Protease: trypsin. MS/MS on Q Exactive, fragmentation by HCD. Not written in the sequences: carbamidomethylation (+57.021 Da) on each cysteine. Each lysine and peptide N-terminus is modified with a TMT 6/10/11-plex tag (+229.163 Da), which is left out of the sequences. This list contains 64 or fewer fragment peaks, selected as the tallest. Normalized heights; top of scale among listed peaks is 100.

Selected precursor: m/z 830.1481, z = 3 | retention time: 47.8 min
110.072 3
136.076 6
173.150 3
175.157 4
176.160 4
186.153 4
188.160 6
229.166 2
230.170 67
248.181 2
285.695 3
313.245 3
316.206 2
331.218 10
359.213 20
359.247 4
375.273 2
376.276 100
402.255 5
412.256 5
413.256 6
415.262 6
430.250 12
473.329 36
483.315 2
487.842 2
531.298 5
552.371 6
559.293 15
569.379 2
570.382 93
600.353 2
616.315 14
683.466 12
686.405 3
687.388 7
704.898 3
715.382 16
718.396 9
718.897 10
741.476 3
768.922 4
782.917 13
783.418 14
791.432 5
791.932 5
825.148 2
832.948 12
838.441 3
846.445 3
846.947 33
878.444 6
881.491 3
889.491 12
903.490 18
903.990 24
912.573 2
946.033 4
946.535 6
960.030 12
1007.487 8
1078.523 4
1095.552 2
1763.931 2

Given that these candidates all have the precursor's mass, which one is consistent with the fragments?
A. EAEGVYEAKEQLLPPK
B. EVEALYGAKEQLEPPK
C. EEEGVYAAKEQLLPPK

Answer: A
For the b and y ions, the match counts are 19 for A, 6 for B and 14 for C.

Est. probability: 0.99
Ion assignments:
136.076 → immonium Y
230.170 → whole tag
285.695 → y3++
331.218 → a1+
359.213 → b1+
359.247 → y1-NH3+
376.276 → y1+
402.255 → a2+
430.250 → b2+
473.329 → y2+
531.298 → a3+
552.371 → y3-H2O+
559.293 → b3+
570.382 → y3+
616.315 → b4+
683.466 → y4+
686.405 → int AKEQ
687.388 → a5+
715.382 → b5+
718.396 → b9++
718.897 → b9++ 13C
741.476 → y9++
782.917 → b10++
783.418 → b10++ 13C
838.441 → b11-NH3++
846.947 → b11++
878.444 → b6+
903.490 → b12++
903.990 → b12++ 13C
960.030 → b13++
1007.487 → b7+
1078.523 → b8+